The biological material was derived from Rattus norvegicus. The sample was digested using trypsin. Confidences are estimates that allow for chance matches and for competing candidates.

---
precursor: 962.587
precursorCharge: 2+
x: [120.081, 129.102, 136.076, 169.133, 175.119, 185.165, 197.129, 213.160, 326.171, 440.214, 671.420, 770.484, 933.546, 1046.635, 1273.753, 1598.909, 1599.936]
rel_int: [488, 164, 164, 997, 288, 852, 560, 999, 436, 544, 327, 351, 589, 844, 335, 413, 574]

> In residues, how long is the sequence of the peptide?
The peptide has 17 residues.

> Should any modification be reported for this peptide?
Modifications to report: none.

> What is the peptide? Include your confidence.
VLLPVENILYVGVLLNR, probability 0.99

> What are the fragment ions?
213.160: b2 | 169.133: int(PV-CO) | 185.165: a2 | 1046.635: y9 | 933.546: y8 | 197.129: int(PV) | 440.214: int(PVEN) | 326.171: int(PVE) | 1598.909: y14 | 770.484: y7 | 1273.753: y11 | 671.420: y6 | 175.119: y1 | 136.076: imm Y